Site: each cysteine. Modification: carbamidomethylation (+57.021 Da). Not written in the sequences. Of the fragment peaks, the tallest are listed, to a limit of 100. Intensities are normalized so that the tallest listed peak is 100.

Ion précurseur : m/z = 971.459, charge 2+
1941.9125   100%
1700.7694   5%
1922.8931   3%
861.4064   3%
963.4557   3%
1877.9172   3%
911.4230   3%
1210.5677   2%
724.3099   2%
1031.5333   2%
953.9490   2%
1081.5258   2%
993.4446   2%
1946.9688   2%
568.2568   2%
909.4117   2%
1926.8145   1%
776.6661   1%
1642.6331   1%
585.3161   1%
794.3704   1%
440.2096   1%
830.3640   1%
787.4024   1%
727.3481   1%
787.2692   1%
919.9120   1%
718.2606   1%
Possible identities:
#1 LQK[hydroxyisobutyryl]EM[Oxidation]EGLSQQYEEK: low
Neutral mass: 1940.903 Da
Peak identities: 568.26 (y4) | 585.32 (b4) | 861.41 (b6) | 911.42 (y7) | 1081.53 (y9) | 1210.57 (y10) | 1700.77 (y13) | 1941.91 (parent)

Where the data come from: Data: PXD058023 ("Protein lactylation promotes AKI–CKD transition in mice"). In terms of species, the sample is from Mus musculus. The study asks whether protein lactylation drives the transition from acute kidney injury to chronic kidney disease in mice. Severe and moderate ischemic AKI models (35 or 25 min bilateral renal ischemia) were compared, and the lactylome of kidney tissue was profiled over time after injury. Experimental condition: material: kidney. The proteins underwent trypsin digestion. Which instrument? timsTOF Pro. Fragment m/z values are singly charged equivalents where a charge could be assigned, and as recorded otherwise.